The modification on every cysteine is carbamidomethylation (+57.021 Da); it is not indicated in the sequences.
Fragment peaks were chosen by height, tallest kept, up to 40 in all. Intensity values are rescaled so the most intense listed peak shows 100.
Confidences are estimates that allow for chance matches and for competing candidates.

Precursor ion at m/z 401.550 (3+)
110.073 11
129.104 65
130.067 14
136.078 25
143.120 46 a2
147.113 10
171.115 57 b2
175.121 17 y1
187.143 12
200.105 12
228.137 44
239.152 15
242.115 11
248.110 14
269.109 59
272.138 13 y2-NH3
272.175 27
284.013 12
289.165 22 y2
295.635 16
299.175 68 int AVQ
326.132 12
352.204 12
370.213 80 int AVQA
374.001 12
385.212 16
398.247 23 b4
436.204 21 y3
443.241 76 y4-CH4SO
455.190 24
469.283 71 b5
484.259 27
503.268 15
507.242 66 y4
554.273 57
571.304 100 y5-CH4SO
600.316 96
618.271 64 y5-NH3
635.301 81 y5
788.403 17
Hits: {"VAVQAVQAM[Oxidation]NR": 0.99}
PTMs: oxidation on M9 | Explained intensity: 56% | Taxon: Homo sapiens | Order taken from the database: V1-A2, V3-Q4

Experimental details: The sample was obtained from Homo sapiens. Digestion protease: trypsin. Fragmentation was done with HCD.